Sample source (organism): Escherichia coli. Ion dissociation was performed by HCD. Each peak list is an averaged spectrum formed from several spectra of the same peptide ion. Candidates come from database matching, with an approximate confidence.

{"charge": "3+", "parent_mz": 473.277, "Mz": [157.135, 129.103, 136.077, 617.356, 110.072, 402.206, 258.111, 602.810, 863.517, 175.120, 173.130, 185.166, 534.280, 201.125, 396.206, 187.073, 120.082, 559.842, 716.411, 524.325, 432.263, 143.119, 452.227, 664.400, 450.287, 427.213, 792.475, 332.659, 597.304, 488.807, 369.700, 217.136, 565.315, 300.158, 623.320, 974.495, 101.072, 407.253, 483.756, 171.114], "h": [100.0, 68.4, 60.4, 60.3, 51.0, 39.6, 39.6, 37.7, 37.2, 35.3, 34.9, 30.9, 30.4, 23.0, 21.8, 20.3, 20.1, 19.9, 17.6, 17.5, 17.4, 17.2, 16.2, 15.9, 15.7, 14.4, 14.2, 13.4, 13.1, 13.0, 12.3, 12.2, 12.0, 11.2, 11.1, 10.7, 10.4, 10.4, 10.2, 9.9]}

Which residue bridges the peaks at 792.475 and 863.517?
Difference 71.042, in line with alanine (A) (residue mass 71.037).

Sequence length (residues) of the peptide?
13 amino acid residues.

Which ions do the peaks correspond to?
y1 +R = 175.120, y3 +KF = 450.287, y4 +D = 565.315, y6 +KV = 792.475, y7 +A = 863.517, y7^2+ = 432.263, y8^2+ +I = 488.807, y9^2+ +A = 524.325, y10^2+ +A = 559.842, y11^2+ +D = 617.356, b3 +ALD = 300.158, y3-17^2+ = 217.136, a2 = 157.135, int. DAA = 258.111, imm(F) = 120.082

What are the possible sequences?
ALDAAIAKVDKFR, probability 99%

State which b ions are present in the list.
b3.

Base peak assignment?
m/z: 157.135 | Ion: a2 | Description: the first 2 residues (AL), charge 1+, minus CO

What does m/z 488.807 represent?
The peak at m/z 488.807 is assigned to y8^2+, which represents the last 8 residues (IAKVDKFR), charge 2+.